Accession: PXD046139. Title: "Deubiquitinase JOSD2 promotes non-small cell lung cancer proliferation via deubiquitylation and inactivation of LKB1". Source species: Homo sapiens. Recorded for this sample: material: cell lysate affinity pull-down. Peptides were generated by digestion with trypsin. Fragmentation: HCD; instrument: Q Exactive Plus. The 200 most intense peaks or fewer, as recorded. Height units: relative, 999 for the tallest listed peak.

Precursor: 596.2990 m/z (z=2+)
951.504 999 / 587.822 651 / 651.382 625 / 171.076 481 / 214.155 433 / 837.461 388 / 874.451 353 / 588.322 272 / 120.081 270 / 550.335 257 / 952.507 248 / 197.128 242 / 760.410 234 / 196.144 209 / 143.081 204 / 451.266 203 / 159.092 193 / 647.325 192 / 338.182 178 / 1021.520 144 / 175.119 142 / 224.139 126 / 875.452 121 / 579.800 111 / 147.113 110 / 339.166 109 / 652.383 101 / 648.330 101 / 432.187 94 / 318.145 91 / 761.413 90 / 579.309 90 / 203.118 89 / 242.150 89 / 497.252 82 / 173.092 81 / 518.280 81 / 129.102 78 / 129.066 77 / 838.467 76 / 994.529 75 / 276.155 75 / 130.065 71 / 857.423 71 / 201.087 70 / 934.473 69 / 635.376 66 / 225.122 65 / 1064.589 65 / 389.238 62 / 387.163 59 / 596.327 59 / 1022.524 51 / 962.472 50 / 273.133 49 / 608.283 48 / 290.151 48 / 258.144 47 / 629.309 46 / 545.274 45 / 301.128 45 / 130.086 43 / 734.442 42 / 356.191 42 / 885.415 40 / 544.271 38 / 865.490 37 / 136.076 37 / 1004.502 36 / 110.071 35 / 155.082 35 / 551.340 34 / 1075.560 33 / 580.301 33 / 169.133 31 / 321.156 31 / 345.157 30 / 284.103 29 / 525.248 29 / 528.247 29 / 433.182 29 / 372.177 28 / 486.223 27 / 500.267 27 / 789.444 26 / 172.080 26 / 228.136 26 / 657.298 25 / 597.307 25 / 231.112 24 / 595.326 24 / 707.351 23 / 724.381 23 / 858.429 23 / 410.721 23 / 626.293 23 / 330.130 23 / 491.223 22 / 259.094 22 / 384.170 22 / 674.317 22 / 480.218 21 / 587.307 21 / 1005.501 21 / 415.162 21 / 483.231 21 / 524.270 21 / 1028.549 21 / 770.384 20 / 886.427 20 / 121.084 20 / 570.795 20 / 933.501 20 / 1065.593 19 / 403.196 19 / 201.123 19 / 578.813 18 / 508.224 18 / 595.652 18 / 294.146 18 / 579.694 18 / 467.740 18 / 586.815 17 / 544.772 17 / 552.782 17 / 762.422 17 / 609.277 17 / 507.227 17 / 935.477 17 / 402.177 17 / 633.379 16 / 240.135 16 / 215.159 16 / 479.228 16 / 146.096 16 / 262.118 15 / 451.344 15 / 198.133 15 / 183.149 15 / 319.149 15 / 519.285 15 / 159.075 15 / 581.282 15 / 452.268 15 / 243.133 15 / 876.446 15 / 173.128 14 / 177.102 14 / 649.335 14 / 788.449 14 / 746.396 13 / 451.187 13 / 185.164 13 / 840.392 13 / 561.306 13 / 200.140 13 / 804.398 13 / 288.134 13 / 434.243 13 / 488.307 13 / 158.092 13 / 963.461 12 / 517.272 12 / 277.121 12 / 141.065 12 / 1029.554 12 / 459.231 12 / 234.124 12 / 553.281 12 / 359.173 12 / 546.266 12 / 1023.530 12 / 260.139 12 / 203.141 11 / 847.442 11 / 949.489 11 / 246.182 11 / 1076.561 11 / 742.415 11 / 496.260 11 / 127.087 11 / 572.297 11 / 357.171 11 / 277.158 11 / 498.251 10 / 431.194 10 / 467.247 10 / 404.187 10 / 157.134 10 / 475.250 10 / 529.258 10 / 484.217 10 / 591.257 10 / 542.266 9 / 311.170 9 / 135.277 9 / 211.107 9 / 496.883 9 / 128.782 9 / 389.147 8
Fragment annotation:
| m/z | ion |
|---|---|
| 147.113 | y1 +K |
| 276.155 | y2 +E |
| 389.238 | y3 +L |
| 518.280 | y4 +E |
| 647.325 | y5 +E |
| 760.410 | y6 +L |
| 874.451 | y7 +N |
| 1021.520 | y8 +F |
| 171.076 | b2 +[Delta:H(2)C(2)]-SG |
| 318.145 | b3 +F |
| 432.187 | b4 +N |
| 545.274 | b5 +L |
| 674.317 | b6 +E |
| 129.102 | y1-18 |
| 130.086 | y1-17 |
| 258.144 | y2-18 |
| 500.267 | y4-18 |
| 629.309 | y5-18 |
| 857.423 | y7-17 |
| 1004.502 | y8-17 |
| 415.162 | b4-17 |
| 528.247 | b5-17 |
| 143.081 | a2 |
| 290.151 | a3 |
| 372.177 | int(LEE) |
| 486.223 | int(NLEE) |
| 120.081 | F immonium |
| 121.084 | F immonium M+1 |
| 172.080 | b2 M+1 |
| 277.158 | y2 M+1 |
| 319.149 | b3 M+1 |
| 519.285 | y4 M+1 |
| 648.330 | y5 M+1 |
| 649.335 | y5 M+2 |
| 761.413 | y6 M+1 |
| 762.422 | y6 M+2 |
| 858.429 | y7-17 M+1 |
| 875.452 | y7 M+1 |
| 1005.501 | y8-17 M+1 |
| 1022.524 | y8 M+1 |
| 1023.530 | y8 M+2 |
Best candidate: [Delta:H(2)C(2)]-SGFNLEELEK
ID confidence: 0.55